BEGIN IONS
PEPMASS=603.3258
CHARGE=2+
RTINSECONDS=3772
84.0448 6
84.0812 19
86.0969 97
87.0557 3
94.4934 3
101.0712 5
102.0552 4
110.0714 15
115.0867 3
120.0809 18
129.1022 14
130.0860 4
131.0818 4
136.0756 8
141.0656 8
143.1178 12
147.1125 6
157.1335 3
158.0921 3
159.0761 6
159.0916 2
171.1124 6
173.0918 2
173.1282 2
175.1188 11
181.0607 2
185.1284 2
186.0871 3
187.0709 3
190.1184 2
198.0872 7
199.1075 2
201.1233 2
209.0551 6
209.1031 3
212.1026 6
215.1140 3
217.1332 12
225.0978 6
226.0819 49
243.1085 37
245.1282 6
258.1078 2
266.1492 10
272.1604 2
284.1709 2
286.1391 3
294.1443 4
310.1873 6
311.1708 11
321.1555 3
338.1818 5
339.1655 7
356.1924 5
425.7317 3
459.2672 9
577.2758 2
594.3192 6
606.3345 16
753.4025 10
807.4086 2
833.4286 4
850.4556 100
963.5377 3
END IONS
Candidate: [Carbamidomethyl]-QGIPFFGQVR
P(correct): 0.65
Also possible: none found
Precursor neutral mass: 1204.637 Da
Peaks accounted for: 850.4556 -> y7; 86.0969 -> Imm-L/I; 226.0819 -> b2-17; 243.1085 -> b2; 120.0809 -> Imm-F; 606.3345 -> y5; 217.1332 -> int(PF-28); 143.1178 -> int(GI-28); 175.1188 -> y1; 753.4025 -> y6; 459.2672 -> y4; 339.1655 -> b3-17; 84.0448 -> Imm-Q-17; 245.1282 -> int(PF); 171.1124 -> int(GI); 594.3192 -> parent-18^2; 225.0978 -> b2-18; 338.1818 -> b3-18; 101.0712 -> Imm-Q; 356.1924 -> b3; 833.4286 -> y7-17; 158.0921 -> a1; 425.7317 -> y7^2; 186.0871 -> b1; 215.1140 -> a2; 963.5377 -> y8; 577.2758 -> int(PFFGQ)

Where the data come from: The material is from Homo sapiens. Experimental condition: material: Achilles tendon biopsy; clinical group: acute Achilles tendon rupture; method: C18 nanoLC, Q Exactive HF, data-dependent HCD. Digestion of the proteins employed trypsin. Tandem mass spectra were obtained by HCD.